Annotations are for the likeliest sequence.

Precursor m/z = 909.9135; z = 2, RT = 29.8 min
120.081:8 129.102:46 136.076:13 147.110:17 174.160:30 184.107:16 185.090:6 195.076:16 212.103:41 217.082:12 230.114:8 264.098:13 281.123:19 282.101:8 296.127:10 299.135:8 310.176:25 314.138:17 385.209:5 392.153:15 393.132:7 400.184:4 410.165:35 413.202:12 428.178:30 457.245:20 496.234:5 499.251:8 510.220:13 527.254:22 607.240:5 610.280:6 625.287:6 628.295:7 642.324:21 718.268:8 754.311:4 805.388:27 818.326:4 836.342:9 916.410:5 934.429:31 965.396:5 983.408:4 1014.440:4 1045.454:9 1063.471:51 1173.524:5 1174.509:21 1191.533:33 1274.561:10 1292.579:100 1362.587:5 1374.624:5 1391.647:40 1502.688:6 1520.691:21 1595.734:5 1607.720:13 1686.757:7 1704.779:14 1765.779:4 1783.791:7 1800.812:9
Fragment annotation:
y1: 147.110
y2: 310.176
y3: 457.245
y5: 642.324
y6: 805.388
y7: 934.429
y8: 1063.471
y9: 1191.533
y10: 1292.579
y11: 1391.647
y12: 1520.691
y13: 1607.720
y14: 1704.779
b2: 212.103
b3: 299.135
b4: 428.178
b6: 628.295
b9: 1014.440
b12: 1362.587
y1-H2O: 129.102
y8-H2O: 1045.454
y9-H2O: 1173.524
y9-NH3: 1174.509
y10-H2O: 1274.561
y11-NH3: 1374.624
y12-H2O: 1502.688
y14-H2O: 1686.757
b2-NH3: 195.076
b3-H2O: 281.123
b4-H2O: 410.165
b5-NH3: 510.220
b6-H2O: 610.280
a2: 184.107
a4: 400.184
PS internal: 185.090
SE internal: 217.082
TQ internal: 230.114
PSEV internal: 413.202
immonium F: 120.081
immonium Y: 136.076
Peptide matches:
1. NPSEVTQEEYNAFYK - very high
Molecular formula: C81H115N19O29 | Monoisotopic mass: 1817.8108 Da | Error: +0.9 ppm | Bonds covered: 13 of 14

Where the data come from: The proteins had been digested by trypsin.